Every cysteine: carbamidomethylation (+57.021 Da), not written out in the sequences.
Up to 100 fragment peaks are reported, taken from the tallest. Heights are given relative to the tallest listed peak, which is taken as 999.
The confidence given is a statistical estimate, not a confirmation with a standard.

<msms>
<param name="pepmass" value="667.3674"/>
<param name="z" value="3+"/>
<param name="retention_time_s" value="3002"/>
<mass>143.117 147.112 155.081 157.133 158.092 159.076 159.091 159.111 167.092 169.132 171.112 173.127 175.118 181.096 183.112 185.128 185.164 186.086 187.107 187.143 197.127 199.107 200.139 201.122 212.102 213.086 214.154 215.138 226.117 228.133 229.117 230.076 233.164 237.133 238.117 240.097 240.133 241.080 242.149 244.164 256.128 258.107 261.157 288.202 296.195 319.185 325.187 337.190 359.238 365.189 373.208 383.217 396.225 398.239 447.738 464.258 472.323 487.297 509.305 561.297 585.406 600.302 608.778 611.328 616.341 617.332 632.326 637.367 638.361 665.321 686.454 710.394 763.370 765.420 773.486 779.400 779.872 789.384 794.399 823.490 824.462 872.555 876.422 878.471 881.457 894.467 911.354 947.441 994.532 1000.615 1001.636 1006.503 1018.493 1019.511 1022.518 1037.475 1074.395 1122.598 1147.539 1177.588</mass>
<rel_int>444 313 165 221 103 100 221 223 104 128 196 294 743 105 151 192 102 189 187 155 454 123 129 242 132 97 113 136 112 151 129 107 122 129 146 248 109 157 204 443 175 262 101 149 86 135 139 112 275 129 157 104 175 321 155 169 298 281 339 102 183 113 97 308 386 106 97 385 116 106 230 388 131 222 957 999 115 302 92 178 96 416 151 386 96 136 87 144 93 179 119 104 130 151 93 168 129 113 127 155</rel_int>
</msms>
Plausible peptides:
#1 AVGHVFVIGGGQVYEQALR [very likely]
Elemental formula: C91H142N26O25
Calculated mass: 1999.0639 Da
Precursor mass error: +8.2 ppm
Share of listed intensity explained: 28%
Bond coverage: 15 of 18
Protein: dihydrofolate reductase (PTTT1_LOCUS4579, A0A8J9SVR0)
Taxon: Phaeodactylum tricornutum
Peaks accounted for: y1 +R 175.118; y2 +L 288.202; y3 +A 359.238; y4 +Q 487.297; y5 +E 616.341; y6 +Y 779.400; y7 +V 878.471; y11 1177.588; b2 +AV 171.112; b3 +G 228.133; b4 +H 365.189; b5 +V 464.258; b6 +F 611.328; b7 +V 710.394; b11 994.532; b12 +Q 1122.598; y1-NH3 158.092; a2 143.117; a3 200.139

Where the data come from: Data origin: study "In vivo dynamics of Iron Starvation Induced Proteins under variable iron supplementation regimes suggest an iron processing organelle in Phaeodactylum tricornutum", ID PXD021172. In terms of species, the sample is from Phaeodactylum tricornutum. Peptides were produced with trypsin as the protease. Instrument of acquisition: Q Exactive Plus.